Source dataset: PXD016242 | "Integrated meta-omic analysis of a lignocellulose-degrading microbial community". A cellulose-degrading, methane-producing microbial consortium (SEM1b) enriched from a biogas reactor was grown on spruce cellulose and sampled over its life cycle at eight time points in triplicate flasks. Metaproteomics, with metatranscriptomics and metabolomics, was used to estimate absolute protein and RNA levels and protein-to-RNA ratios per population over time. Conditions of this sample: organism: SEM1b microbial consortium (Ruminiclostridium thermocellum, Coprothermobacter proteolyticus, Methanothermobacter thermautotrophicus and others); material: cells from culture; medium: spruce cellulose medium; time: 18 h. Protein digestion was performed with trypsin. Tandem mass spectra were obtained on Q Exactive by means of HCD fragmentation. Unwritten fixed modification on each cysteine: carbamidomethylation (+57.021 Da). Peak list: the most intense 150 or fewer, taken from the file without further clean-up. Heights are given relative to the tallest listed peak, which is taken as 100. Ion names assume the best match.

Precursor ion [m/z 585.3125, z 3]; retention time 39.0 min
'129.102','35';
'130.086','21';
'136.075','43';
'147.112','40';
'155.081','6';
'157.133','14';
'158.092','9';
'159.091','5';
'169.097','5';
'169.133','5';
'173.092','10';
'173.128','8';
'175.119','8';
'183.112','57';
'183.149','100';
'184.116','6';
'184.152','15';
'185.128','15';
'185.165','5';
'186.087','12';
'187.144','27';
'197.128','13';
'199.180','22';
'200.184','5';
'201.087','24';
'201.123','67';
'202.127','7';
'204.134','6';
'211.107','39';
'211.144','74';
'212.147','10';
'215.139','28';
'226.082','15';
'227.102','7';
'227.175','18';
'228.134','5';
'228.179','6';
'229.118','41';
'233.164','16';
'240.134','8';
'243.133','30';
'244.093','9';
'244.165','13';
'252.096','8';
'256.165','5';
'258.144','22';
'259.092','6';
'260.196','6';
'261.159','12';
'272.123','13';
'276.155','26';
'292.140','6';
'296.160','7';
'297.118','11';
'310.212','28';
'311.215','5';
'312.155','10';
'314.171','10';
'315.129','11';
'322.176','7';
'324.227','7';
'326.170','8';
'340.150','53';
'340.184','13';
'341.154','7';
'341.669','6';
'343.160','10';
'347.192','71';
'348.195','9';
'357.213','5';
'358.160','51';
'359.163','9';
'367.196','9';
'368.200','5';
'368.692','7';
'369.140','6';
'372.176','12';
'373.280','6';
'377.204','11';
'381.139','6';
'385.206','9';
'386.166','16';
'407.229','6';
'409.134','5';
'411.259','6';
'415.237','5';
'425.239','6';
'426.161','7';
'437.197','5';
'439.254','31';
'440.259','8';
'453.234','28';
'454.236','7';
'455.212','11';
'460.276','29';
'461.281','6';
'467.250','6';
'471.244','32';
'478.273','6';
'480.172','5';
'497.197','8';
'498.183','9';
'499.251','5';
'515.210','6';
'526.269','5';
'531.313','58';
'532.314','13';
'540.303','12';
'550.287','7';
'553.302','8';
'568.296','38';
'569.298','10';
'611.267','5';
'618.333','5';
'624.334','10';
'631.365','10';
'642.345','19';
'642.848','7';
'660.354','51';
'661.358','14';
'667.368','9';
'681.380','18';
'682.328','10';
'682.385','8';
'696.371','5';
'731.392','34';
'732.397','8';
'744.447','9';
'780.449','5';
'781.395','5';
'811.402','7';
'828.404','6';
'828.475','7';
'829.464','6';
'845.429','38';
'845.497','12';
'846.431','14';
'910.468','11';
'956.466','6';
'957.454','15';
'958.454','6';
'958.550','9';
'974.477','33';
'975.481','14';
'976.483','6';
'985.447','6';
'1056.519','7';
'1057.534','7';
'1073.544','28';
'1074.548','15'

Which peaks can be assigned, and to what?
147.112 [y1 +K]; 276.155 [y2 +E]; 347.192 [y3 +A]; 460.276 [y4 +I]; 531.313 [y5 +A]; 660.354 [y6 +E]; 731.392 [y7 +A]; 845.429 [y8 +N]; 974.477 [y9 +E]; 1073.544 [y10 +V]; 642.345 [y12^2+ +PI]; 229.118 [b2 +EV]; 358.160 [b3 +E]; 471.244 [b4 +L]; 568.296 [b5 +P]; 681.380 [b6 +I]; 780.449 [b7 +V]; 129.102 [y1-18]; 130.086 [y1-17]; 258.144 [y2-18]; 828.404 [y8-17]; 956.466 [y9-18]; 957.454 [y9-17]; 1056.519 [y10-17]; 211.107 [b2-18]; 340.150 [b3-18]; 453.234 [b4-18]; 550.287 [b5-18]; 201.123 [a2]; 540.303 [a5]; 157.133 [AI-28 internal]; 158.092 [NA-28 internal]; 173.092 [AE-28 internal]; 183.149 [LP-28 internal]; 185.128 [AI internal]; 186.087 [NA internal]; 201.087 [AE internal]; 211.144 [LP internal]; 215.139 [EL-28 internal]; 226.082 [EN-18 internal]; 243.133 [EL internal]; 244.093 [EN internal]; 256.165 [AIA internal]; 272.123 [AEA internal]; 296.160 [EAI-18 internal]; 297.118 [ENA-18 internal]; 310.212 [PIV internal]; 314.171 [EAI internal]; 315.129 [ENA internal]; 322.176 [ELP-18 internal]; 324.227 [LPI internal]; 340.184 [ELP internal]; 343.160 [VEN internal]; 385.206 [AEAI internal]; 386.166 [NAEA internal]; 439.254 [VELP internal]; 624.334 [PIVENA internal]; 184.152 [LP-28 internal 13C]; 202.127 [a2 13C]; 212.147 [LP internal 13C]; 311.215 [PIV internal 13C]; 341.154 [b3-18 13C]; 348.195 [y3 13C]; 359.163 [b3 13C]; 440.259 [VELP internal 13C]; 454.236 [b4-18 13C]; 461.281 [y4 13C]; 532.314 [y5 13C]; 569.298 [b5 13C]; 642.848 [y12^2+ 13C]; 661.358 [y6 13C]; 682.385 [b6 13C]; 732.397 [y7 13C]; 846.431 [y8 13C]; 958.454 [y9-17 13C]; 975.481 [y9 13C]; 976.483 [y9 13C2]; 1074.548 [y10 13C]

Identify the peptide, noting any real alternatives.
EVELPIVENAEAIAEK 99%

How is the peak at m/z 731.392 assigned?
m/z 731.392, ion y7, the last 7 residues (AEAIAEK), charge 1+.

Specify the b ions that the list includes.
b2, b3, b4, b5, b6 and b7.

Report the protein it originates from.
Methyl-coenzyme M reductase II subunit beta (mrtB, P21111, Methanothermobacter thermautotrophicus), residues 73 to 88.

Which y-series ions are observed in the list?
y1, y2, y3, y4, y5, y6, y7, y8, y9, y10 and y12.